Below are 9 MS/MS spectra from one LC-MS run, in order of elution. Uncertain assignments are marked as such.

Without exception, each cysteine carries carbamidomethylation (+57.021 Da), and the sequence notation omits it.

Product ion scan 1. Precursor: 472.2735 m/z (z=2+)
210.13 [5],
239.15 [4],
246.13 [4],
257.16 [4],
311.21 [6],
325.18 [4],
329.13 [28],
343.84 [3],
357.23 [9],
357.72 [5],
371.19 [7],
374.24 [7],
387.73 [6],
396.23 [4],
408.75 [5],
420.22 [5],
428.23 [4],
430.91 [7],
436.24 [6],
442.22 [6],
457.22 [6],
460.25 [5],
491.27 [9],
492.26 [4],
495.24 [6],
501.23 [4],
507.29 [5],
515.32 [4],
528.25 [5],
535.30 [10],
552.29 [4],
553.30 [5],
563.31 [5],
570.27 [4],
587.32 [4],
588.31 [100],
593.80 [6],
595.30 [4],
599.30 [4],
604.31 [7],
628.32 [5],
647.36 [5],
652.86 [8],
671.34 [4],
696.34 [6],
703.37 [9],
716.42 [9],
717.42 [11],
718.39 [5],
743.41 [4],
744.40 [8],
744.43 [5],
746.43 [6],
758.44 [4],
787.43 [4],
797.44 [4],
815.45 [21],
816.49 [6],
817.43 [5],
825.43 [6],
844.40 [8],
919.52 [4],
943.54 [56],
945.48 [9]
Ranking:
1. KAGVPACLK [0.99]
Modifications: only the fixed ones | Molecular formula: C41H74N12O11S | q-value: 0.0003
Assigned peaks: 239.15 (b3-H2O), 257.16 (b3), 491.27 (y4), 507.29 (b6-NH3), 588.31 (y5), 744.40 (y7), 797.44 (b8), 815.45 (y8), 943.54 (parent)

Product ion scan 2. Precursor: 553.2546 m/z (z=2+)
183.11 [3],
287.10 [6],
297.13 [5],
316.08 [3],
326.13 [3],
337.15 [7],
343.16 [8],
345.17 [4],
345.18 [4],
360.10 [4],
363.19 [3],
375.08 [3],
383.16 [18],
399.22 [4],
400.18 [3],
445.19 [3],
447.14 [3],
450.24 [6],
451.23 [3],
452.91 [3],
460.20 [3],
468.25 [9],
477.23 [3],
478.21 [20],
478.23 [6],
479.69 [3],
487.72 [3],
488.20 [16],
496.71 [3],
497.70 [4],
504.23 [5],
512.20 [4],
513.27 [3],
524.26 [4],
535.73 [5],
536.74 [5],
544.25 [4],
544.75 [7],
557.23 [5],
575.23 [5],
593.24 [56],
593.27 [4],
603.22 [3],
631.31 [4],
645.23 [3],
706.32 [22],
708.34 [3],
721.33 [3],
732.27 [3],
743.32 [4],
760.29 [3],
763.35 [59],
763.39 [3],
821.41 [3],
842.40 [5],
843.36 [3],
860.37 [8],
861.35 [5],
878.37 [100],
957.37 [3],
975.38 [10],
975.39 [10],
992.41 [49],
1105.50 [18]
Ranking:
1. DINDSLDDAK [0.45]
2. IDNDSLDDAK [0.15]
3. something unlisted [0.40]
Two adjacent residues could be the other way round.
Assigned peaks for the leading candidate: 326.13 (b3-NH3), 343.16 (b3), 544.25 (parent-H2O(2+)), 544.75 (parent-NH3(2+)), 763.35 (y7), 860.37 (y8-NH3), 1105.50 (parent)

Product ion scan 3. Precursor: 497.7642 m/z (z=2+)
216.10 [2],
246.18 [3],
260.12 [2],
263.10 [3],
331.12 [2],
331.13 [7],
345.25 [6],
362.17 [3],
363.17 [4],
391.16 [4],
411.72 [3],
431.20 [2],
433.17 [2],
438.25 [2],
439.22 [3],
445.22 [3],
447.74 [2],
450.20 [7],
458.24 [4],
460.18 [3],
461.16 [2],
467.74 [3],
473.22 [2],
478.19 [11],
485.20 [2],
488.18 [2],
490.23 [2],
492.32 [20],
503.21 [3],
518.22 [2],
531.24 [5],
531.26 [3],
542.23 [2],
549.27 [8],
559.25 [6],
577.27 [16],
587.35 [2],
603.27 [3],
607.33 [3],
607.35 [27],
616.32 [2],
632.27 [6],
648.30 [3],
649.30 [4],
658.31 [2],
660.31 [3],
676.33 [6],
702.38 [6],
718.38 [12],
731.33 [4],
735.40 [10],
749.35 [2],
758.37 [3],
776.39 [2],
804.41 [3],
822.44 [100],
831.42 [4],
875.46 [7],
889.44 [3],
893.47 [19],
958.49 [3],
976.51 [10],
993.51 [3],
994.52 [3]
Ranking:
1. TASQDFVVK [0.99]
Modifications: none | Molecular formula: C44H71N11O15 | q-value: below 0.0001
Assigned peaks: 216.10 (int(SQ)), 246.18 (y2), 260.12 (b3), 263.10 (int(DF)), 331.13 (int(SQD)), 345.25 (y3), 362.17 (int(DFV)), 391.16 (int(QDF)), 411.72 (y7(2+)), 478.19 (int(SQDF)), 485.20 (b5-H2O), 490.23 (int(QDFV)), 492.32 (y4), 503.21 (b5), 607.35 (y5), 632.27 (b6-H2O), 718.38 (y6-NH3), 731.33 (b7-H2O), 735.40 (y6), 749.35 (b7), 804.41 (y7-H2O), 822.44 (y7), 875.46 (y8-H2O), 893.47 (y8), 994.52 (parent)

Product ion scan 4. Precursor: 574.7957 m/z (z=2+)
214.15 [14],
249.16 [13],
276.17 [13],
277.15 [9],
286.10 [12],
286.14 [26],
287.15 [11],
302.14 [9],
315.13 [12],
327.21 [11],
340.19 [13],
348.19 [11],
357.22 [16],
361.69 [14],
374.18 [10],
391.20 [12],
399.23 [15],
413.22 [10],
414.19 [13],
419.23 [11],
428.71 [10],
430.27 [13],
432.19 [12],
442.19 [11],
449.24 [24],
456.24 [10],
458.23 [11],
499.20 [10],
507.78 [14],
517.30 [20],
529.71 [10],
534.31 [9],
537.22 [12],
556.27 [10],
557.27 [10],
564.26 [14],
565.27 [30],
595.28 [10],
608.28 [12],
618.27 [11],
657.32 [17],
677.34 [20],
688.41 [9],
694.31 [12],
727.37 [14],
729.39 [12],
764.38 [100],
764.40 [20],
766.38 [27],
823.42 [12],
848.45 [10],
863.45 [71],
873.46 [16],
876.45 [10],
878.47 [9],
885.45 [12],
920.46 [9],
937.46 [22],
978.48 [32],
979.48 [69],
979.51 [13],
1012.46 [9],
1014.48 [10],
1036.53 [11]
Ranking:
1. GIDVSLDTSNK [0.99]
Modifications: none | Molecular formula: C47H81N13O20 | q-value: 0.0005
Assigned peaks: 286.14 (b3), 302.14 (int(DVS)), 348.19 (y3), 374.18 (y7-NH3(2+)), 449.24 (y4), 564.26 (y5), 677.34 (y6), 764.38 (y7), 863.45 (y8), 978.48 (y9)

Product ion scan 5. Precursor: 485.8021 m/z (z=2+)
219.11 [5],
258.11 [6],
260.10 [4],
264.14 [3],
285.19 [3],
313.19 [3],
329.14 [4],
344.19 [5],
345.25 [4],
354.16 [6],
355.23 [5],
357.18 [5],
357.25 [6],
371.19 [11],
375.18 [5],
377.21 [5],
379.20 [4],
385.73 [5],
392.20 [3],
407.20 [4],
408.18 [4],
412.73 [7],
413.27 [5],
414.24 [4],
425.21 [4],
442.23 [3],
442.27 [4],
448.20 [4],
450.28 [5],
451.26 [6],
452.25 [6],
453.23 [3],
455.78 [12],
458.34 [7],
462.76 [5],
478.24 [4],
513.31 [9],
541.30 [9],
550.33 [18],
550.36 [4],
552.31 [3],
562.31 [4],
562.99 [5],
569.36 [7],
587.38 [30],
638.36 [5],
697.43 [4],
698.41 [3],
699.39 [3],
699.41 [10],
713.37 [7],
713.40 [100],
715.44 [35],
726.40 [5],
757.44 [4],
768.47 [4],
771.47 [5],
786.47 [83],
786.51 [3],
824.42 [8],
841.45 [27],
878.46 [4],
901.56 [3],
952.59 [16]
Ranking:
1. ALAQELVVK [0.99]
Modifications: none | Molecular formula: C44H79N11O13 | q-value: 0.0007
Assigned peaks: 285.19 (y5-H2O(2+)), 329.14 (int(AQE)), 345.25 (y3), 371.19 (int(QEL)), 442.23 (int(LAQE)), 450.28 (y8(2+)), 458.34 (y4), 569.36 (y5-H2O), 587.38 (y5), 697.43 (y6-H2O), 698.41 (y6-NH3), 715.44 (y6), 768.47 (y7-H2O), 786.47 (y7)

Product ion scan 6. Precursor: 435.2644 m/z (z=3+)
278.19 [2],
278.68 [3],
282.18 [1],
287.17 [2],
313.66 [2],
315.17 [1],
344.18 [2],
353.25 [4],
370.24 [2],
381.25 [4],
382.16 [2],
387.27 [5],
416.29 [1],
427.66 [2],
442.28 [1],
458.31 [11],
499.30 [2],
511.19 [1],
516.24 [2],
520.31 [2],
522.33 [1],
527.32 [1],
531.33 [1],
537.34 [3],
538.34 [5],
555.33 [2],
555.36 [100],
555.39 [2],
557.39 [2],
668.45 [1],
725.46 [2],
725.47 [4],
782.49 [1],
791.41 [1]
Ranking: unidentified

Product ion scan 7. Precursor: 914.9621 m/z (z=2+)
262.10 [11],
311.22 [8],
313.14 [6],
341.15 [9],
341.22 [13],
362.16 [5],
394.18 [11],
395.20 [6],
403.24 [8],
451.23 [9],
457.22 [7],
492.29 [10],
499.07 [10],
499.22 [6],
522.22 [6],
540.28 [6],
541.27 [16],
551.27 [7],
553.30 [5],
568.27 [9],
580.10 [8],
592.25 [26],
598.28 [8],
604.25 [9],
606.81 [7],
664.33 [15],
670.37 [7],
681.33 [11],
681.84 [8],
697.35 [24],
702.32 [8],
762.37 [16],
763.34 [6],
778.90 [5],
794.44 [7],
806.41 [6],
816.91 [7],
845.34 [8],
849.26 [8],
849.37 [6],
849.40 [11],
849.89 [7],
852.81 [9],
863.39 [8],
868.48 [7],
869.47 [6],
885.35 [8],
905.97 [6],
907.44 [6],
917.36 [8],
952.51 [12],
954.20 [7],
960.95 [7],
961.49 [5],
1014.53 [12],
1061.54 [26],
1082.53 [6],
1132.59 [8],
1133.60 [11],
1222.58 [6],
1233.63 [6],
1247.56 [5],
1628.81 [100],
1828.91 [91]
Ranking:
1. LSPDQGVAIVSGIAEGCR [0.90]
Modifications: only the fixed ones | Molecular formula: C76H129N23O27S | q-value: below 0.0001
Assigned peaks: 341.22 (int(GVAI)), 395.20 (b4-H2O), 541.27 (b5), 568.27 (int(PDQGVA)), 592.25 (y5), 598.28 (b6), 697.35 (b7), 762.37 (y7), 849.37 (y8), 849.40 (y17-H2O(2+)), 905.97 (parent-H2O(2+)), 1061.54 (y10), 1132.59 (y11), 1628.81 (y16), 1828.91 (parent)

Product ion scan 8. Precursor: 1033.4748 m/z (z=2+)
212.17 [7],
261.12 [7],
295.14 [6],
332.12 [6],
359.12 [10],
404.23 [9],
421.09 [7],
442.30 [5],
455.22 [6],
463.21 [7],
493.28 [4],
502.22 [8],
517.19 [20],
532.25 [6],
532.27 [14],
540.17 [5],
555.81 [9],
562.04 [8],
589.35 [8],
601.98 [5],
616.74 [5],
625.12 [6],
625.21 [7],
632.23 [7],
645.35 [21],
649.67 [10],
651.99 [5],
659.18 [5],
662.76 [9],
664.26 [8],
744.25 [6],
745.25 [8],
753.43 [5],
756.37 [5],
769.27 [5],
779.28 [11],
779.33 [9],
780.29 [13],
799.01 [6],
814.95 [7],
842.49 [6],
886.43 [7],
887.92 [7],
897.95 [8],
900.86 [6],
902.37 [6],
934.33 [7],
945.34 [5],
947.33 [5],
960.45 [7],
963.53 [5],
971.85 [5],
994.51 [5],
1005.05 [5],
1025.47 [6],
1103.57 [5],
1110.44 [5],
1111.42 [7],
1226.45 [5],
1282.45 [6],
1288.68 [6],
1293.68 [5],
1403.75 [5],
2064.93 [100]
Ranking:
1. FDSAQDDPSFDPVLDLER [0.90]
Modifications: none | Molecular formula: C90H132N22O34 | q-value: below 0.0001
Assigned peaks: 332.12 (b3-H2O), 532.27 (y4), 645.35 (y5), 664.26 (b6), 779.28 (b7), 1103.57 (y9), 1110.44 (b10)

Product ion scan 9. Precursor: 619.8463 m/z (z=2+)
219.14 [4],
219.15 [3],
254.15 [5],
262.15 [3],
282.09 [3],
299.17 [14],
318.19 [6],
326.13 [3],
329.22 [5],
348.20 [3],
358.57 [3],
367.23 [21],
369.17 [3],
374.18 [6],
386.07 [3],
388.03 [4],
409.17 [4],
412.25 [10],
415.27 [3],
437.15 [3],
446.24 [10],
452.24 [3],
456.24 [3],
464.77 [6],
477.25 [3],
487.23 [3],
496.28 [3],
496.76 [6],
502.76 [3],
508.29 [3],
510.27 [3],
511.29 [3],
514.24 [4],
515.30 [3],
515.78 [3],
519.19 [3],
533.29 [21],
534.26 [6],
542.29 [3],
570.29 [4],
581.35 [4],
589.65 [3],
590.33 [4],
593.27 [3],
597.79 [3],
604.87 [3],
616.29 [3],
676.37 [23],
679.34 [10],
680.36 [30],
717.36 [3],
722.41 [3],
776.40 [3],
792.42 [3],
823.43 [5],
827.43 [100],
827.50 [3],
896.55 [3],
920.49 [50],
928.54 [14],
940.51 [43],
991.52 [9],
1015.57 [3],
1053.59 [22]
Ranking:
1. ANIIFFSIADK [0.99]
Modifications: none | Molecular formula: C59H91N13O16 | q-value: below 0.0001
Assigned peaks: 299.17 (b3), 412.25 (b4), 533.29 (y5), 542.29 (b5-NH3), 680.36 (y6), 776.40 (b7-NH3), 827.43 (y7), 940.51 (y8), 1053.59 (y9)

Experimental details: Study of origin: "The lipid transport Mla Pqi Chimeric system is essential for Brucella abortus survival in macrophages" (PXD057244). The material is from Brucella abortus. The study characterises Mpc, a lipid transport complex with homology to the Mla and Pqi systems, in Brucella abortus, looking at its roles in envelope stress tolerance, macrophage survival and outer membrane vesicle lipid composition. This proteomics dataset is a Strep-tag pull-down of MpcA from a strain carrying chromosomal MpcA-StrepTag, used to identify its interaction partners. Conditions of this sample: material: cell lysate; extract: Strep-tag affinity pull-down of MpcA (MagStrep XT beads). The enzyme used for digestion was trypsin. Data acquired on timsTOF Pro.